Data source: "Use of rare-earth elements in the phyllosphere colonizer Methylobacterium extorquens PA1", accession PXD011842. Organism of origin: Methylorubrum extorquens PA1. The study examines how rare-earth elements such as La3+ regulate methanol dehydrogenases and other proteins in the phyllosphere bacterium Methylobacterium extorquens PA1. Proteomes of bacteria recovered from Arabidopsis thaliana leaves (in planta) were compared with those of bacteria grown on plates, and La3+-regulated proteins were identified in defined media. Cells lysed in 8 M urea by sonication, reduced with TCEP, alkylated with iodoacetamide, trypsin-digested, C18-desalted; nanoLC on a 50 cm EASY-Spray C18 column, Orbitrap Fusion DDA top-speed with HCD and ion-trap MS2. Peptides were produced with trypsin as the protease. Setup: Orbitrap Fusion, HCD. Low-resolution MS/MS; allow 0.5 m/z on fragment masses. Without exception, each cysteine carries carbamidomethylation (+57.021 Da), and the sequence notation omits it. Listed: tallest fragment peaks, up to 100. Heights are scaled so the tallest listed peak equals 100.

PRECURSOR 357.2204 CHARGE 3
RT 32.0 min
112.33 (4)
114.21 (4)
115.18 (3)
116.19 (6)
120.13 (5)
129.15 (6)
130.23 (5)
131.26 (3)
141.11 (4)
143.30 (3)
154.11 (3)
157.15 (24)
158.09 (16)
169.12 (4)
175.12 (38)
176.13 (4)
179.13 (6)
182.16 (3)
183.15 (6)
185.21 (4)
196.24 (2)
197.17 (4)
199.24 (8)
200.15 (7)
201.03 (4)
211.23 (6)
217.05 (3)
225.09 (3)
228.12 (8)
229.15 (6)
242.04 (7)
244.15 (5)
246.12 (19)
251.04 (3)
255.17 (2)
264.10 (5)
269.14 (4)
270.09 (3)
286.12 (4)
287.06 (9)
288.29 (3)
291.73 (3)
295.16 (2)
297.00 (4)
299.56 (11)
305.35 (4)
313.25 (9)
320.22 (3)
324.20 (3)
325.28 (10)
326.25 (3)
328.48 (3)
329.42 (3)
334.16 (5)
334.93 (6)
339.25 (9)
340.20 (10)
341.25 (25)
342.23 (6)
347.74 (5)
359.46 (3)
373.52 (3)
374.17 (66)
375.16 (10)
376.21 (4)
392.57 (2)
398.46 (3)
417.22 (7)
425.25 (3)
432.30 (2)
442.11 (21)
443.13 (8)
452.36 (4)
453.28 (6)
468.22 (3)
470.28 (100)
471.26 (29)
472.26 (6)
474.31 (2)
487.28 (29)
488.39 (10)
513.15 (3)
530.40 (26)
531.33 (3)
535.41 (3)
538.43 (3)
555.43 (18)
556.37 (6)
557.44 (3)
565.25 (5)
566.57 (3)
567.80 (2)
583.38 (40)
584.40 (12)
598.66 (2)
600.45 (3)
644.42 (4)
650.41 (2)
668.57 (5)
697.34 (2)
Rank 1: RALELIQAR (99%)
Mods: none
Formula: C46H84N16O13
Monoisotopic mass: 1068.6404 Da
Precursor mass error: -0.9 ppm
Matched intensity: 51%
Backbone bonds with an ion: 7 of 8
Measured neutral mass: 1068.639 Da
Ions assigned: 175.12 = y(1)+ +R; 246.12 = y(2)+ +A; 374.17 = y(3)+ +Q; 487.28 = y(4)+ +I; 600.45 = y(5)+ +L; 228.12 = b(2)+ +RA; 341.25 = b(3)+ +L; 470.28 = b(4)+ +E; 583.38 = b(5)+ +L; 157.15 = y(1)-H2O+; 129.15 = a(1)+; 313.25 = a(3)+; 340.20 = b(6)-NH3++ or b(6)-H2O++; 375.16 = y(3)+ isotope; 471.26 = b(4)+ isotope; 488.39 = y(4)+ isotope; 584.40 = b(5)+ isotope